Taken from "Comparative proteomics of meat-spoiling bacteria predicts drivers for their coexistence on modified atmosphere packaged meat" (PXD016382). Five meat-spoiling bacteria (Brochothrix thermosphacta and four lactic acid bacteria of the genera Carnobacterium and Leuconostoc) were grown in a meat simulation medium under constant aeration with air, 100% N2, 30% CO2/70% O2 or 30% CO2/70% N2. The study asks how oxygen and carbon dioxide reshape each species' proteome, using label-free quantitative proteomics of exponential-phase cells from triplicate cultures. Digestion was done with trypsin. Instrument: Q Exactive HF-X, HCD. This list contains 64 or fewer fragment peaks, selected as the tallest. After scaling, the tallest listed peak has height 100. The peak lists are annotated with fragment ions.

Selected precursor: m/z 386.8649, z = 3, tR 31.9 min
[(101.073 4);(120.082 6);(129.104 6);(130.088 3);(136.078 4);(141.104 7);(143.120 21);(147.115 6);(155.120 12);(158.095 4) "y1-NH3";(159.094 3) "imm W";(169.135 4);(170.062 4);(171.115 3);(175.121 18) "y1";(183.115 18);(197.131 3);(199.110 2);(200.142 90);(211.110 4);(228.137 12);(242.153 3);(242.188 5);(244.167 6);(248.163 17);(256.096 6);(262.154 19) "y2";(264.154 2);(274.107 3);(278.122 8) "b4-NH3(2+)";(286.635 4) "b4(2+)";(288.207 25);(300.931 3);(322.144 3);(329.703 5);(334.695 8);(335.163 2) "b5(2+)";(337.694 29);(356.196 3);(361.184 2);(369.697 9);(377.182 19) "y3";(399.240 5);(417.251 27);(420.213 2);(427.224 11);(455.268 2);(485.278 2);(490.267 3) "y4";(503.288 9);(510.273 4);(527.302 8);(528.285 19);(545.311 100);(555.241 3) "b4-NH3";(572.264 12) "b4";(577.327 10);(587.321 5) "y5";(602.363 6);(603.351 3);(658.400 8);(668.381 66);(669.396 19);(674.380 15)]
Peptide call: WRNDPIDSR - 0.90
PTMs: none | Molecular formula: C49H75N17O16 | Calculated monoisotopic mass: 1157.5578 Da | Precursor mass error: +13.0 ppm | Matched intensity: 13% | Bond coverage: 5 of 8 | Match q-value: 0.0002